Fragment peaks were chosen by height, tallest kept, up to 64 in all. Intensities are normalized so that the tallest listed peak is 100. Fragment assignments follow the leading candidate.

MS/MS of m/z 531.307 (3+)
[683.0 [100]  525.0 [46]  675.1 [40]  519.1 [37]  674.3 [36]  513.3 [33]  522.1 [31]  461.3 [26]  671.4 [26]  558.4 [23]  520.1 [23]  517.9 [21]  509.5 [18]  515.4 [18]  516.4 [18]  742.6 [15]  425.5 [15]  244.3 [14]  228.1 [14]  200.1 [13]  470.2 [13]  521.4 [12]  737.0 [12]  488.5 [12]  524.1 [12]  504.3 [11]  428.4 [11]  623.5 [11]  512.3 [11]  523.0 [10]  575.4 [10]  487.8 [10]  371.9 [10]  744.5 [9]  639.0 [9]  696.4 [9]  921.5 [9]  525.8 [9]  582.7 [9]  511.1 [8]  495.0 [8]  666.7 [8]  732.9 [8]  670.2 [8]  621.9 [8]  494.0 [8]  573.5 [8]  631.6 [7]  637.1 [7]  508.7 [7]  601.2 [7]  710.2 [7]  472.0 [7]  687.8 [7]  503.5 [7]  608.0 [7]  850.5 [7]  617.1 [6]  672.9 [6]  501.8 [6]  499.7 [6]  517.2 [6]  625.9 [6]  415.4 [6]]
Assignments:
244.3  y2 +PK
558.4  y5 +ENA
671.4  y6 +L
742.6  y7 +A
371.9  y7^2+
683.0  y13^2+
228.1  b2 +NI
850.5  b8
921.5  b9 +A
461.3  b9^2+
675.1  b13^2+
573.5  b11-H2O^2+
428.4  b4 or y8^2+
582.7  b11^2+ or y11^2+
Peptide: NIAELPVIALENAPK [99%]
PTMs: none | Molecular formula: C72H122N18O22 | Matched intensity: 33% | Bond coverage: 5 of 14 | Residues whose order the peaks leave open: N1-I2, A3-I8, E11-A13, P14-K15

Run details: The study covers Bathymodiolus thermophilus and Bathymodiolus azoricus. Sample details: material: gill tissue. Proteolysis: trypsin. The fragment scans are low resolution (about ±0.5 m/z).